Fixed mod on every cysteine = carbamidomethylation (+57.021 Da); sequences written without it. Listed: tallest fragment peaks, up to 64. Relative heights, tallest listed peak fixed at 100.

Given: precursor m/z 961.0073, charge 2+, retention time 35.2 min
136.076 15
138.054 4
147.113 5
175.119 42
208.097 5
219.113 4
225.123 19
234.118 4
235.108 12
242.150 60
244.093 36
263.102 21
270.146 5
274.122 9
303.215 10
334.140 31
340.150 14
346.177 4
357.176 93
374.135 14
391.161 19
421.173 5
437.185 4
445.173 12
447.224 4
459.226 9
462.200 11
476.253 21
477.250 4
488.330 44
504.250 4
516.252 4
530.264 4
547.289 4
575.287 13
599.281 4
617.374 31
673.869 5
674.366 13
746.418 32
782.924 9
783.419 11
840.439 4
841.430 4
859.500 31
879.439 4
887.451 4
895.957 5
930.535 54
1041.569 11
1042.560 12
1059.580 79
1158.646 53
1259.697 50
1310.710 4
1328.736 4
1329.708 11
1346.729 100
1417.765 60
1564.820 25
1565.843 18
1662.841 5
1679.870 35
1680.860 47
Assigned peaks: 175.119 = y1, 303.215 = y2, 488.330 = y4, 617.374 = y5, 746.418 = y6, 859.500 = y7, 930.535 = y8, 1059.580 = y9, 1158.646 = y10, 1259.697 = y11, 1346.729 = y12, 673.869 = y12^2, 1417.765 = y13, 1564.820 = y14, 782.924 = y14^2, 1679.870 = y15, 840.439 = y15^2, 242.150 = b2, 357.176 = b3, 504.250 = b4, 575.287 = b5, 1041.569 = y9-H2O, 1042.560 = y9-NH3, 1329.708 = y12-NH3, 1662.841 = y15-NH3, 895.957 = y16-NH3^2, 225.123 = b2-NH3, 340.150 = b3-NH3, 476.253 = a4, 547.289 = a5, 219.113 = internal-FA, 235.108 = internal-DF-CO, 244.093 = internal-QD, 263.102 = internal-DF, 334.140 = internal-DFA, 391.161 = internal-QDF, 421.173 = internal-DFAS, 462.200 = internal-QDFA, 783.419 = y14^2 M+1, 1680.860 = y15 M+1
Peptide: LQDFASTVEALEEGKKR
Certainty: firm, 99%
Modified residues: none
Calculated mass: 1919.9953 Da
Share of listed intensity explained: 88%
Protein: Myosin-11 (MYH11, P35749)
Precursor neutral mass: 1920.000 Da
Order not fixed by the main ion series: L1-Q2, G14-K15

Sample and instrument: The sample was taken from Homo sapiens. Experimental condition: material: lung tissue; clinical group: adjacent non-tumor lung; method: label-free LC-MS/MS, Q Exactive, basic reversed-phase fractionation; fraction: bRPLC fraction 06. Protease for the digest: trypsin. Peptides were fragmented with HCD.